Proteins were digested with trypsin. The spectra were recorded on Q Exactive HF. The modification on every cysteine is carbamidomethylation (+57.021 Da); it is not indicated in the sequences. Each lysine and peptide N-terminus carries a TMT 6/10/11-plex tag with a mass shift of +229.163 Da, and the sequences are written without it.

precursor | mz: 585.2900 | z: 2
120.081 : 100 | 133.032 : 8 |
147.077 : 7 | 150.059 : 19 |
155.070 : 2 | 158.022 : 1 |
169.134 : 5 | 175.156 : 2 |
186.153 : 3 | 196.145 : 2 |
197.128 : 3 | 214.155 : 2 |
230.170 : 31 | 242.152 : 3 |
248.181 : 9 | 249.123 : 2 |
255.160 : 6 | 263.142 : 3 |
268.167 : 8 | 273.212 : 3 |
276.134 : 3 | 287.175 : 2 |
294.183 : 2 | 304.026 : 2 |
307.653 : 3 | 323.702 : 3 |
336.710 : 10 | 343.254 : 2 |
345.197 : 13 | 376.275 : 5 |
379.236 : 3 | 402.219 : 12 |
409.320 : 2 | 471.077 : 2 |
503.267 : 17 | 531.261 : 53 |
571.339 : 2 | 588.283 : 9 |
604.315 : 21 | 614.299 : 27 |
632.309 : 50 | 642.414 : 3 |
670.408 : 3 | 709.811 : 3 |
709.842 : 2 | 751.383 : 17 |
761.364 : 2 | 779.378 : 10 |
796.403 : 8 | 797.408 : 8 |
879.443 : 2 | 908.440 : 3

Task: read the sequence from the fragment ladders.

Precursor m/z 585.2900 at 2+ works out to 1168.565 Da neutral mass.

Starting from a proton (1.007), the b series reads from the N-terminus:
b1 345.197: +344.190 = D with the terminal +229.16
b2 402.219: +57.022 = G
b3 531.261: +129.042 = E
b4 632.309: +101.048 = T
b5 779.378: +147.069 = F
Last b ion to whole peptide (MH+, less water): 372.18 = an unresolved gap

The steps fix DGETF[372.18 Da], where a mass stands for residues that they leave open.

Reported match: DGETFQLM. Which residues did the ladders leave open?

- QLM: calculated 372.183, observed 372.18
Peptide mass: 1168.564 Da (calculated).

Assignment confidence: 99%
Peak labels: 120.081 is F immonium, 531.261 is b_3, 632.309 is b_4, 230.170 is tag ion, 614.299 is b_4-H2O, 604.315 is a_4, 150.059 is y_1, 503.267 is a_3, 751.383 is a_5, 345.197 is b_1, 402.219 is b_2, 779.378 is b_5, 263.142 is y_2, 242.152 is int QL, 276.134 is int FQ, 761.364 is b_5-H2O, 249.123 is int TF, 214.155 is int QL-CO